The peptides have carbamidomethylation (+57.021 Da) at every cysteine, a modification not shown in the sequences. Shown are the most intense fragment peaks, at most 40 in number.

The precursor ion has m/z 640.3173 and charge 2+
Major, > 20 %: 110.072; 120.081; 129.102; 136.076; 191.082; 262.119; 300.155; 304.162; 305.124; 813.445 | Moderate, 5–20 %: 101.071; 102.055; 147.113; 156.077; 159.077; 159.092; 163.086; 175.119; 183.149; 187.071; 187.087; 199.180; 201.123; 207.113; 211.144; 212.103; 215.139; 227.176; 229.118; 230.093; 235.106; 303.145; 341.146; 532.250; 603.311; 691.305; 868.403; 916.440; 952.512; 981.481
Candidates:
* DAILSTFGTAFH, probability 65%
* anything else, probability 35%
Observed mass: 1278.620 Da
Fragment assignments: Imm-H = 110.072, Imm-F = 120.081, y(1) = 156.077, a(2) = 159.077, b(2) = 187.071, b(3) = 300.155, y(2) = 303.145, y(5) = 532.250

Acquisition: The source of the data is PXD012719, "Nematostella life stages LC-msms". Source organism: Nematostella vectensis. Proteins were digested with trypsin. The instrument used was Q Exactive. Where isotope peaks gave a fragment's charge, it was converted to its singly charged m/z.